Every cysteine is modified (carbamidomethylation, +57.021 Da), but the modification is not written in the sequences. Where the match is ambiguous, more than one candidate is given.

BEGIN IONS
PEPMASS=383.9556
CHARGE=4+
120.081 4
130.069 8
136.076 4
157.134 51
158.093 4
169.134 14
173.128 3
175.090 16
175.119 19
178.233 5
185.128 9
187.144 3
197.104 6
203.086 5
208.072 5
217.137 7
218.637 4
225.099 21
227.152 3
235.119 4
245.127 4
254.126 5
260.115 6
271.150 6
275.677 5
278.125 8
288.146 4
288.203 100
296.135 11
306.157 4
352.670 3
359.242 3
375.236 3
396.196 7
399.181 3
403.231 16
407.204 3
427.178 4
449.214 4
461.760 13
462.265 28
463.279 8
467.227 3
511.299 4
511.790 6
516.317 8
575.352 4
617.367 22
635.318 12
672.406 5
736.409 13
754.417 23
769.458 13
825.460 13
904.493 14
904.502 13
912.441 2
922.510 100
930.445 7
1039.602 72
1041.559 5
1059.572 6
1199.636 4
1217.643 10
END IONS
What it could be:
#1 ALMASHPAHTIDLR - very strong
Modifications: none; Molecular formula: C66H109N21O19S; Error: +0.2 ppm; Cleavages seen: 11 of 13; Protein: Importin-11 isoform X1 (LOC113503327, A0A7E5WLI0); Protein's organism: Trichoplusia ni; Order not shown by the fragments: A1-L2, A4-S5
Ions assigned:
288.20 y2
922.51 y8
157.13 a2
754.42 y6
617.37 y5
225.10 int SH
175.12 y1
403.23 y3
175.09 int MA-CO
461.76 y8^2+
904.50 y8-H2O
736.41 y6-H2O
825.46 y7
635.32 int PAHTID
296.14 int ASH
1217.64 y11
185.13 b2
516.32 y4
278.13 int ASH-H2O
197.10 int SH-CO
1059.57 y9
203.09 int MA
1041.56 y9-H2O
1199.64 y11-H2O
158.09 y1-NH3
306.16 b6^2+
235.12 int HP
427.18 int MASH
467.23 int HTID
407.20 int PAHT

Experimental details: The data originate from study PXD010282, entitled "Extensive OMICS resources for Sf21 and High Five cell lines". Organisms in this study: Spodoptera frugiperda and Trichoplusia ni. Cleavage enzyme: trypsin. Peaks come from MaxQuant's processed lists, in which most multiply charged fragments are given as 1+.